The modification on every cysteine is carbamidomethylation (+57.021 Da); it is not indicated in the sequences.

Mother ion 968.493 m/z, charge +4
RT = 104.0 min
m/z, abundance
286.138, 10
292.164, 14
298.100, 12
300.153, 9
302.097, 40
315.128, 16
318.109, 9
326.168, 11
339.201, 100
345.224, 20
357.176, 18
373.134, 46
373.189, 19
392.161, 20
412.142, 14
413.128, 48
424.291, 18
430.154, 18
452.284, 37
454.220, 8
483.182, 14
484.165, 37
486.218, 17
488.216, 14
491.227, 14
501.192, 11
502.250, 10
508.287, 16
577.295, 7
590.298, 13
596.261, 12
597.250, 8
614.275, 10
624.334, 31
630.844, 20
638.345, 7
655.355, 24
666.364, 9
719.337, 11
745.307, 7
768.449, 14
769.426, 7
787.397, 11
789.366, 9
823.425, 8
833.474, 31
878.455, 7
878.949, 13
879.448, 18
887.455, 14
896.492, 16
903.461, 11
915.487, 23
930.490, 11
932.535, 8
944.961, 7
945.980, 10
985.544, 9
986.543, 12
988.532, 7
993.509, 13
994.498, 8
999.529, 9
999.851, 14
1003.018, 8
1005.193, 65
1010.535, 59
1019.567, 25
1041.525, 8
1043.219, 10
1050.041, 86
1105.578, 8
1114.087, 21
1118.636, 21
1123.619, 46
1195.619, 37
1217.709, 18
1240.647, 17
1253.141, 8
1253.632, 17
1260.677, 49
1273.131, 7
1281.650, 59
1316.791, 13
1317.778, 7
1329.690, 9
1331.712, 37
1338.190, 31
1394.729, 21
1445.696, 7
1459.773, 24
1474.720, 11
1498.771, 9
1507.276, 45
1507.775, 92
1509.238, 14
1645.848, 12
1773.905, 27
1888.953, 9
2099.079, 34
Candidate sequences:
  MLQDADALPQLIGDYKPLDQWQAHLNQLFYGLR [0.99]
Modifications: none; Molecular formula: C177H268N46O50S; Monoisotopic mass: 3869.9563 Da; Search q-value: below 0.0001; Protein's organism: Nitrospira moscoviensis; Observed mass: 3869.943 Da
Annotated peaks: 345.224 y3, 508.287 y4, 655.355 y5, 768.449 y6, 896.492 y7, 1010.535 y8, 1123.619 y9, 1260.677 y10, 630.844 y10^2+, 1331.712 y11, 666.364 y11^2+, 1459.773 y12, 1645.848 y13, 823.425 y13^2+, 1773.905 y14, 887.455 y14^2+, 1888.953 y15, 944.961 y15^2+, 2099.079 y17, 1050.041 y17^2+, 1114.087 y18^2+, 1195.619 y19^2+, 1253.141 y20^2+, 1281.650 y21^2+, 1338.190 y22^2+, 1394.729 y23^2+, 1507.276 y25^2+, 1005.193 y25^3+, 373.189 b3, 488.216 b4, 745.307 b7, 993.509 y8-17, 878.949 y14-17^2+, 1041.525 y17-17^2+, 1105.578 y18-17^2+, 1273.131 y21-17^2+, 1329.690 y22-17^2+, 1498.771 y25-17^2+, 286.138 int(IGD), 292.164 int(YK), 300.153 int(DAL), 302.097 int(DAD), 315.128 int(QDA), 339.201 int(LPQ), 357.176 int(LQD), 373.134 int(DADA), 430.154 int(QDAD), 452.284 int(LPQL), 624.334 int(PQLIGD), 879.448 y14-17^2+ isotope, 1253.632 y20^2+ isotope, 1507.775 y25^2+ isotope
Probable second peptide in the scan: IDPMYVVVSVPESFLLK, charge 2, m/z 968.52; its peaks: 326.168 b3, 719.337 b6, 833.474 y7, 932.535 y8, 1019.567 y9, 1118.636 y10, 1217.709 y11

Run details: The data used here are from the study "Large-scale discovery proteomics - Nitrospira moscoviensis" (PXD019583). Origin (species): Nitrospira moscoviensis. Conditions of this sample: run type: fraction series; strain: M-1; genome: NZ_CP011801.1; material: cells; medium: NOB mineral salts medium with nitrite; setting: membrane bioreactor, steady state; extract: soluble protein fraction, high pH reversed-phase fractionated; fraction: high pH fraction 8. Proteins were proteolysed with trypsin. Instrument of acquisition: Q Exactive.